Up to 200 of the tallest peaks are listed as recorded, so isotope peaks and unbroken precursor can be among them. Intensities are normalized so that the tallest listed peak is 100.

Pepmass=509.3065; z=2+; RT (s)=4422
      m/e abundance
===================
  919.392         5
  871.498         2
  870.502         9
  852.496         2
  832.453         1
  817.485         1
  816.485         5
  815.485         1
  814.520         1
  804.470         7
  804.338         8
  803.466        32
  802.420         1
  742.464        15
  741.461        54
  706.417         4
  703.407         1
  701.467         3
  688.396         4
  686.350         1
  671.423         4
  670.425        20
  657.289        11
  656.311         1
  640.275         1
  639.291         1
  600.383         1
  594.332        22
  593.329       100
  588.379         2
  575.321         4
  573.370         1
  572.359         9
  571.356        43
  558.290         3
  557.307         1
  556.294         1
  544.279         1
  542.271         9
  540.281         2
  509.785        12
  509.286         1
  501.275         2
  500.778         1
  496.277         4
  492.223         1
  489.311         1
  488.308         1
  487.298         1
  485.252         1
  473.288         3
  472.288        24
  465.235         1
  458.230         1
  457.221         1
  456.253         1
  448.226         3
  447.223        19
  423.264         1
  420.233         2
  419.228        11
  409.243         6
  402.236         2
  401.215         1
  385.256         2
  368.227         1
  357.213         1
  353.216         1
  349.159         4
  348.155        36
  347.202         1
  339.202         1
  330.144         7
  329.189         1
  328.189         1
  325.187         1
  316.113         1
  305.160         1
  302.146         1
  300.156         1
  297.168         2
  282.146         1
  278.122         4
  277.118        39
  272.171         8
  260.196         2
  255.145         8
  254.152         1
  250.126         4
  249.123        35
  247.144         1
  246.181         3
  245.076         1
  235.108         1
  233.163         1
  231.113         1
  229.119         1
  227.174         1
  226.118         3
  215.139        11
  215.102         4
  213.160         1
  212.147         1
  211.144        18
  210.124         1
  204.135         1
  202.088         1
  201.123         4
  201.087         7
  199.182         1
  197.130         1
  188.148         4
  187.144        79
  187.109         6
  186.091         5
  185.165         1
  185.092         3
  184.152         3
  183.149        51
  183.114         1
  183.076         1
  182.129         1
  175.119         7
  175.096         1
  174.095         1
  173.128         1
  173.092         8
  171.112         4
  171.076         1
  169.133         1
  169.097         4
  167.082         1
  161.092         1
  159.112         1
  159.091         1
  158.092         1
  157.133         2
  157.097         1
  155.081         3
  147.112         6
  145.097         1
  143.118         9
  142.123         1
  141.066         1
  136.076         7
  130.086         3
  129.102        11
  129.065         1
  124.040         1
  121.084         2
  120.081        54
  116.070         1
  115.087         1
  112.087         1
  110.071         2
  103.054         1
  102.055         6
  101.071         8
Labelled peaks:
129.102 y1-H2O
130.086 y1-NH3
136.076 imm Y
147.112 y1
187.144 a2
188.148 a2 isotope
197.130 b2-H2O
215.139 b2
246.181 y2
297.168 y5^2+
330.144 int(PSY-H2O)
348.155 int(PSY)
349.159 int(PSY) isotope
402.236 y7^2+
409.243 y3
447.223 int(PSYV)
448.226 int(PSYV) isotope
496.277 y4
558.290 int(PIPSY)
575.321 y5-H2O
593.329 y5
594.332 y5 isotope
688.396 y6-H2O
706.417 y6
803.466 y7
804.470 y7 isotope
Peptide: TLPIPSYVK
Probability correct: 90%
Not ruled out: n/a
Modified residues: none | Elemental formula: C49H80N10O13 | Theoretical neutral mass: 1016.5906 Da | Mass error: +7.7 ppm | Backbone bonds with an ion: 7 of 8 | Protein's organism: Vibrio cholerae | Measured neutral mass: 1016.598 Da | Order taken from the database: T1-L2

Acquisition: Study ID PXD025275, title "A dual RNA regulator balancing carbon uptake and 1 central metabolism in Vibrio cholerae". The sample derives from Vibrio cholerae O1 biovar El Tor str. N16961. Conditions of this sample: material: cell lysate immunoprecipitate; genotype: wild type with empty vector control; treatment: anti-FLAG pull-down; medium: LB; time: mid-log phase. The peptides result from digestion with trypsin. Mass spectrometer Q Exactive Plus, fragmentation HCD.